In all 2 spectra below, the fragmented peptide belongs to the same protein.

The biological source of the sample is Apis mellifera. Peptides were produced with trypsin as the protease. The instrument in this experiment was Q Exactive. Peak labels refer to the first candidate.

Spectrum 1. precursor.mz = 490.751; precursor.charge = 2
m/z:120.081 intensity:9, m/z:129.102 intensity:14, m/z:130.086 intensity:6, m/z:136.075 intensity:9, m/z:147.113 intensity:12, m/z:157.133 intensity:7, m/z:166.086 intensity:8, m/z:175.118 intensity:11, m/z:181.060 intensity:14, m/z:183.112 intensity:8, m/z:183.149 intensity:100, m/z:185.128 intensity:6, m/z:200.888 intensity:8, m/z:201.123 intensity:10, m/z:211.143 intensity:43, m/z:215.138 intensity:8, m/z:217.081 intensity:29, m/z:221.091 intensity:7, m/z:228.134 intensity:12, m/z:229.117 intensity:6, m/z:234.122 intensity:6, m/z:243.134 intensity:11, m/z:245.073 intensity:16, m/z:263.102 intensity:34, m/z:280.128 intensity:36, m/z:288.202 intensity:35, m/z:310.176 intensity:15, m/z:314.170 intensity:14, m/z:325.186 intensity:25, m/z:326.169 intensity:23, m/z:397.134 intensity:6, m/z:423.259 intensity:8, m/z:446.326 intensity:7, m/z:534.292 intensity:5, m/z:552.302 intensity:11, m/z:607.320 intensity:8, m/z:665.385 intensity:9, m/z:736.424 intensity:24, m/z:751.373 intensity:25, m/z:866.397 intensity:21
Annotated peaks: 129.102: y1-H2O; 130.086: y1-NH3; 136.075: Imm-Y; 147.113: y1; 217.081: a2; 245.073: b2; 310.176: y2; 314.170: int(EAI); 423.259: y3; 534.292: y4-H2O; 552.302: y4; 665.385: y5; 736.424: y6
Candidates: {"DEAIELYK": "very strong"}

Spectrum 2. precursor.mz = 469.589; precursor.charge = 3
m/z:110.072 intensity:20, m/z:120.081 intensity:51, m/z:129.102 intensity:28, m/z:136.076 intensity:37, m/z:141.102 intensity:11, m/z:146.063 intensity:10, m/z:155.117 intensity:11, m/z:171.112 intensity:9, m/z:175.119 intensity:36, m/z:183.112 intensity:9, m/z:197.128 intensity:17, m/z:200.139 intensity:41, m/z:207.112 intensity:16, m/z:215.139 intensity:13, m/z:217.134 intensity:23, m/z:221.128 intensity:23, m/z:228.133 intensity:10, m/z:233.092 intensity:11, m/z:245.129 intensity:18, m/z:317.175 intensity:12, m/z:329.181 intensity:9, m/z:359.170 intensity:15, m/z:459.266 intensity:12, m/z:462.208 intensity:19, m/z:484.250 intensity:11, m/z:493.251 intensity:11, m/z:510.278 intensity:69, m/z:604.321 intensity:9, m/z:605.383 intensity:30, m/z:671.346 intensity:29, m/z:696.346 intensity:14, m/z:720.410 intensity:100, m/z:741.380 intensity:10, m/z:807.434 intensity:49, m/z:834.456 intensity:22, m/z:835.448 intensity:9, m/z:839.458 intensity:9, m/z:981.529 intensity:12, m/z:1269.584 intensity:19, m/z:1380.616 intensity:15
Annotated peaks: 110.072: Imm-H; 120.081: Imm-F; 175.119: y1; 197.128: int(IT-H2O); 200.139: a2; 215.139: int(IT); 217.134: int(PF-CO); 228.133: b2; 245.129: int(PF); 329.181: b3; 359.170: int(PFN); 493.251: y4-NH3; 510.278: y4; 720.410: y6; 834.456: y7; 981.529: y8
Candidates: {"NITPFNPLPHTR": "very strong"}

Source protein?
Pyruvate dehydrogenase E1 component subunit alpha (551103, A0A7M7H5K1).

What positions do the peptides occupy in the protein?
DEAIELYK (64-71), NITPFNPLPHTR (384-395).

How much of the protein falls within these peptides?
Covered residues: 20/402 (5%).